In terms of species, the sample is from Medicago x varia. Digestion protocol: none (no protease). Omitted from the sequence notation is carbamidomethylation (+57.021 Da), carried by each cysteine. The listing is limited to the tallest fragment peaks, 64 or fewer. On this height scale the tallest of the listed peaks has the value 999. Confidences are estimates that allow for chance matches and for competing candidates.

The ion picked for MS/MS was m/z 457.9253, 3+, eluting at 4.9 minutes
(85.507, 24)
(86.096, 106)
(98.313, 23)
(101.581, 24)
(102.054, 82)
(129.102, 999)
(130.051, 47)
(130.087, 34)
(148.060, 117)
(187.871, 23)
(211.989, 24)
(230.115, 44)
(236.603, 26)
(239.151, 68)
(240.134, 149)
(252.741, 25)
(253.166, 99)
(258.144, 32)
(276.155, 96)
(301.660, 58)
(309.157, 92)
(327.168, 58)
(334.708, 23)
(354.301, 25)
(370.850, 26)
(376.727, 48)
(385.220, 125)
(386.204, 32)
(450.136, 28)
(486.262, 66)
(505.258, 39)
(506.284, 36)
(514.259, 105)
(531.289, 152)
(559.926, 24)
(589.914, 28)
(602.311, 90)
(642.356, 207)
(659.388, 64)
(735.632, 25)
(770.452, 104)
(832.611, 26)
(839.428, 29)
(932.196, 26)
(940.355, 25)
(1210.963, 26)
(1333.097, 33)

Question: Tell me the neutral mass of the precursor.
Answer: Subtract 1.00728 from the m/z and multiply the result by 3: 1370.754 Da.

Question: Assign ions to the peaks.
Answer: 86.096 immonium L/I, 102.054 immonium E, 130.051 y1-H2O, 148.060 y1, 253.166 b2-NH3, 258.144 y2-H2O, 276.155 y2, 301.660 y5++, 309.157 int. PTQ-H2O, 327.168 int. PTQ, 376.727 b6-H2O++, 385.220 b3, 386.204 y3-H2O, 505.258 y4, 514.259 b4, 602.311 y5, 642.356 b5, 770.452 b6

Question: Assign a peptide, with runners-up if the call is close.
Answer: IRDEKKPTQKE [0.99]

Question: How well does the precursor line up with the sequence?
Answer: Against the calculated m/z of 457.9245, the error is +1.7 ppm.